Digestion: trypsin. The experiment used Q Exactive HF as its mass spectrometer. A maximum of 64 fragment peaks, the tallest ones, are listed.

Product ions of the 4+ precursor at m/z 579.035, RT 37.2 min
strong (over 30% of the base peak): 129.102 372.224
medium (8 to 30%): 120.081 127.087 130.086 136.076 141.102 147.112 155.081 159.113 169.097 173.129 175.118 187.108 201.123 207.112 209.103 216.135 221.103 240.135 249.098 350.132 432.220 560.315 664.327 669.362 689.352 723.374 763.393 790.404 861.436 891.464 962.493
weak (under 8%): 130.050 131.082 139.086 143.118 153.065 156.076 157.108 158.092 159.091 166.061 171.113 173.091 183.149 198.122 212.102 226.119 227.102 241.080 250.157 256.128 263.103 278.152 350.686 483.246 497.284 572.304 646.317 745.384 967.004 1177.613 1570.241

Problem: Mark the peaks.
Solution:
- 175.118: y1 +R
- 432.220: y3 +QE
- 560.315: y4 +K
- 689.352: y5 +E
- 790.404: y6 +T
- 861.436: y7 +A
- 962.493: y8 +T
- 1177.613: y10 +SK
- 216.135: b2 +KS
- 664.327: b6
- 763.393: b7 +V
- 157.108: y1-H2O
- 158.092: y1-NH3
- 198.122: b2-H2O
- 646.317: b6-H2O
- 745.384: b7-H2O
- 350.132: internal SFD
- 120.081: imm(F)

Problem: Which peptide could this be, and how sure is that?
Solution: KSVSFDVEEDSKTATEKQER
Reliability: very strong

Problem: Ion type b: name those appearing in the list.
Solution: b2, b6 and b7.

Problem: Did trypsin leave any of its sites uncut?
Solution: 3 left uncut: after K1, K12 and K17.

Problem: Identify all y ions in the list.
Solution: y1, y3, y4, y5, y6, y7, y8 and y10.

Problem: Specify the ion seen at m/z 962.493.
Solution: m/z 962.493 represents y8, namely the last 8 residues (TATEKQER), charge 1+.